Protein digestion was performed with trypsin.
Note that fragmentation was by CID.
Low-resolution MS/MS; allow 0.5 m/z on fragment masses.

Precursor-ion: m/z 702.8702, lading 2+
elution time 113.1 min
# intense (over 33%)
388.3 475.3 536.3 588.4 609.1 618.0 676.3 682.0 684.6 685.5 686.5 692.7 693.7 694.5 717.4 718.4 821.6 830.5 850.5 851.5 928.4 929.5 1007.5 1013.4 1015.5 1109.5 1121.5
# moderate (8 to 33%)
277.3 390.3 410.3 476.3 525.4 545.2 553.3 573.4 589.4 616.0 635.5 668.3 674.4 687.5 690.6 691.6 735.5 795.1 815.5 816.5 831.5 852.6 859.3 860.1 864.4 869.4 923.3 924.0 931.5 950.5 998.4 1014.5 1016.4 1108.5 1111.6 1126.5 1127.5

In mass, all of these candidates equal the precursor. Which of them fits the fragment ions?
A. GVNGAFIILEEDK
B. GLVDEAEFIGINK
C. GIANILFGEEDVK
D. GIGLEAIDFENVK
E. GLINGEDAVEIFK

Answer: E
Series b and y, matched ions: 3 for A, 4 for B, 4 for C, 4 for D and 12 for E.

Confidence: 99%
Ion assignments: [(536.3, "y4"), (635.5, "y5"), (821.6, "y7"), (950.5, "y8"), (1007.5, "y9"), (1121.5, "y10"), (618.0, "y11++"), (674.4, "y12++"), (869.4, "b9"), (998.4, "b10"), (1111.6, "b11"), (390.3, "y3-NH3"), (693.7, "parent-H2O++")]